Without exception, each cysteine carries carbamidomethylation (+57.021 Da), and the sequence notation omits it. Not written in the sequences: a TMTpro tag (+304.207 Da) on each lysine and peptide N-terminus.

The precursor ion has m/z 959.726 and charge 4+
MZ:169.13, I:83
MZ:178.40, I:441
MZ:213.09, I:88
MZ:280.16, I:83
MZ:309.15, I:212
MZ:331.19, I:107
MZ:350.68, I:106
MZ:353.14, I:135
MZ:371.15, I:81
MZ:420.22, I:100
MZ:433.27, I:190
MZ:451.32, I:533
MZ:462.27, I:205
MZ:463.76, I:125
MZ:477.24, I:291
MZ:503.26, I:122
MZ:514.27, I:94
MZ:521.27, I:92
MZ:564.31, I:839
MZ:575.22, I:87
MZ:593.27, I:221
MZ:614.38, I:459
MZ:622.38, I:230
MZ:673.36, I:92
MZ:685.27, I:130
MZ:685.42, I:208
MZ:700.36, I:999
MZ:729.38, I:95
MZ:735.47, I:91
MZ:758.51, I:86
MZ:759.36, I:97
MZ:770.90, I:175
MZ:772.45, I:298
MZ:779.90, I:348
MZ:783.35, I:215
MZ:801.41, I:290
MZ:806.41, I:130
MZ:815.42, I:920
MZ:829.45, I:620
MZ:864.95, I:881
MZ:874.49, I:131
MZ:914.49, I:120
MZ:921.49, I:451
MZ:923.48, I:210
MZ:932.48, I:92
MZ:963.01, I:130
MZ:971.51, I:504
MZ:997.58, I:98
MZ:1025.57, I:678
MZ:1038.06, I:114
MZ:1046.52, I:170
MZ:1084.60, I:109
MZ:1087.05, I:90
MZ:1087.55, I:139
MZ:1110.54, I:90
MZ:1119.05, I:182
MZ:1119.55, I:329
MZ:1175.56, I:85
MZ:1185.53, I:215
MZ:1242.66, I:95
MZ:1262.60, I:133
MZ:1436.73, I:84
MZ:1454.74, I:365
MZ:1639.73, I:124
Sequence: GAMPPAPVPAGT(ph)PAPPGPATMMPDGTLGLTPPTTER
ID confidence: 0.90
PTMs: phosphorylation on T12; Chemical formula: C159[13C]7H269N40[15N]2O53PS3; Backbone bonds with an ion: 12 of 35; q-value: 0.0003; Protein match: Non-POU domain-containing octamer-binding protein (NONO, Q15233)
Matched peaks: y6++ 350.68 | internal PDGT 371.15 | internal PAPPG 420.22 | b2 433.27 | internal PPAPV 462.27 | internal PPGPAT 521.27 | b3 564.31 | internal PAGT(ph)PA 575.22 | y6 700.36 | y7 801.41 | b6 829.45 | y8 914.49 | y9 971.51 | a8 997.58 | b8 1025.57 | y10 1084.60 | y22++ 1119.05 | y22++ iso1 1119.55 | y12 1242.66 | y14-H2O 1436.73 | y14 1454.74

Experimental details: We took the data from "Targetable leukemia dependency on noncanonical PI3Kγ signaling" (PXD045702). The sample was taken from Homo sapiens. Recorded for this sample: extract: phosphopeptide enrichment (Fe-NTA). Protease: trypsin. Fragmentation by HCD; spectra measured on Orbitrap Fusion Lumos.